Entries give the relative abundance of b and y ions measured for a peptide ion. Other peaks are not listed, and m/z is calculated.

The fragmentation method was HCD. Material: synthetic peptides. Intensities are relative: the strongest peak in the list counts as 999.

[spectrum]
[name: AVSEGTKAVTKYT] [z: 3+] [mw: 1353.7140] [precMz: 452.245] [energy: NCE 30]
Product m/z           Relative intensity    ion
120.066               60                    y1
171.113               430                   b2
258.145               20                    b3
283.129               320                   y2
405.740               20                    y7 2+
411.224               60                    y3
484.774               150                   y9 2+
512.271               90                    y4
549.295               60                    y10 2+
592.812               999                   y11 2+
611.340               40                    y5
642.346               70                    y12 2+
673.352               150                   b7
682.377               60                    y6
810.472               40                    y7
968.541               50                    y9

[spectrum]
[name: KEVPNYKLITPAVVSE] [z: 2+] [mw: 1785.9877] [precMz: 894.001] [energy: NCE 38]
Product m/z           Relative intensity    ion
148.060               300                   y1
235.092               829                   y2
258.145               260                   b2
334.161               90                    y3
357.213               999                   b3
454.266               70                    b4
486.779               30                    b8 2+
504.266               40                    y5
543.321               50                    b9 2+
568.309               80                    b5
593.845               40                    b10 2+
601.319               80                    y6
642.372               50                    b11 2+
677.890               80                    b12 2+
702.367               30                    y7
727.424               40                    b13 2+
731.372               210                   b6
859.467               150                   b7
928.535               20                    y9
972.551               160                   b8
1085.635              160                   b9
1186.683              170                   b10
1354.773              50                    b12
1430.789              30                    y13
1453.841              30                    b13

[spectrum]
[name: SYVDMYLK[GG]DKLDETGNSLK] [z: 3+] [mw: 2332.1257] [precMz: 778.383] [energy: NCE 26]
Product m/z           Relative intensity    ion
147.113               50                    y1
251.103               500                   b2
350.171               100                   b3
465.198               90                    b4
518.293               30                    y5
552.798               50                    y10 2+
610.312               50                    y11 2+
731.381               170                   y12 2+
735.869               40                    b11 2+
748.384               50                    y7
787.923               270                   y13 2+
863.411               140                   y8
869.455               430                   y14 2+
934.975               300                   y15 2+
976.495               90                    y9
992.488               999                   y16 2+
1042.022              959                   y17 2+

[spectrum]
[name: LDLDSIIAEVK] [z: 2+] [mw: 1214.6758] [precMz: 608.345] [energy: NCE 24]
Product m/z           Relative intensity    ion
147.113               80                    y1
229.118               839                   b2
246.181               150                   y2
342.202               170                   b3
375.224               90                    y3
446.261               270                   y4
457.229               240                   b4
494.290               200                   y9 2+
544.261               120                   b5
559.345               470                   y5
657.345               140                   b6
672.429               240                   y6
759.461               619                   y7
770.429               60                    b7
841.467               40                    b8
874.488               919                   y8
970.509               40                    b9
987.572               999                   y9
1069.578              40                    b10
1102.599              470                   y10

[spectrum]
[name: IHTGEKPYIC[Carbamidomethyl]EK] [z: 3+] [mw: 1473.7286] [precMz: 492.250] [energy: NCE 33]
Product m/z           Relative intensity    ion
147.113               180                   y1
251.150               949                   b2
276.155               110                   y2
352.198               100                   b3
382.208               20                    b7 2+
405.197               679                   y6 2+
409.219               30                    b4
436.186               470                   y3
463.740               30                    b8 2+
469.244               130                   y7 2+
533.766               10                    y8 2+
538.262               100                   b5
549.270               559                   y4
562.276               140                   y9 2+
600.298               10                    b10 2+
612.800               759                   y10 2+
664.819               20                    b11 2+
666.357               50                    b6
681.330               150                   y11 2+
712.333               380                   y5
809.386               999                   y6
926.473               20                    b8
937.481               60                    y7
1123.545              40                    y9
1224.593              20                    y10

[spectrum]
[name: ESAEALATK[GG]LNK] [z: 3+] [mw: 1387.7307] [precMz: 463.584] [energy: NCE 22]
Product m/z           Relative intensity    ion
147.113               170                   y1
217.082               40                    b2
261.156               280                   y2
308.692               120                   y4 2+
359.216               709                   y5 2+
374.240               300                   y3
394.735               959                   y6 2+
451.277               490                   y7 2+
486.795               999                   y8 2+
488.199               110                   b5
551.317               490                   y9 2+
586.835               450                   y10 2+
601.283               130                   b6
616.378               330                   y4
630.351               130                   y11 2+
717.425               519                   y5
788.462               539                   y6
901.547               60                    y7
972.584               60                    y8